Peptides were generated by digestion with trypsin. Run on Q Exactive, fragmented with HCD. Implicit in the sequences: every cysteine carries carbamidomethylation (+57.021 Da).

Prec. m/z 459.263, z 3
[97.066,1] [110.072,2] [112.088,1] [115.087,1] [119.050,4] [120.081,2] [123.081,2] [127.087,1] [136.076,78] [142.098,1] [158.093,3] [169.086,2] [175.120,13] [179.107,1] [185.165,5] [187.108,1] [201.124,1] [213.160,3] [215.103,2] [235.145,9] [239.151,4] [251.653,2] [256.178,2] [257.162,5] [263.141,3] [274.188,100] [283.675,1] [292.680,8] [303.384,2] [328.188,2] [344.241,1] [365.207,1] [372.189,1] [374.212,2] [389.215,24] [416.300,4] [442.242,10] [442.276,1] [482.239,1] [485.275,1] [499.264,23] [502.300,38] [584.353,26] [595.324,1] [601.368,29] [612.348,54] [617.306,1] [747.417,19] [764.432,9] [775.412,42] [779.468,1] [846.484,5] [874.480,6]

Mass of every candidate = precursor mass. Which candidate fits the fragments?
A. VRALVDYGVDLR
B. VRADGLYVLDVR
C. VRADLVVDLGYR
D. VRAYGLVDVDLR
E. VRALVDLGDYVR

Answer B: VRADGLYVLDVR. Tally of matched b and y ions: 5 for A, 13 for B, 3 for C, 5 for D and 3 for E.

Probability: 99%
Peak labels:
- y2, 274.188
- imm(Y), 136.076
- b6, 612.348
- b7, 775.412
- y4, 502.300
- y5, 601.368
- a6, 584.353
- y3, 389.215
- b5, 499.264
- a7, 747.417
- y1, 175.120
- b4, 442.242
- internal-YV-28, 235.145
- y6, 764.432
- b8, 874.480
- a8, 846.484
- y2-17, 257.162
- internal-VL-28, 185.165
- b2-17, 239.151
- y1-17, 158.093
- internal-YV, 263.141
- internal-VL, 213.160
- y4^2, 251.653
- b2, 256.178
- internal-VLD, 328.188
- internal-DV, 215.103
- y3-17, 372.189
- internal-DV-28, 187.108
- imm(R-17), 112.088
- b5-17, 482.239
- y4-17, 485.275
- b6-17, 595.324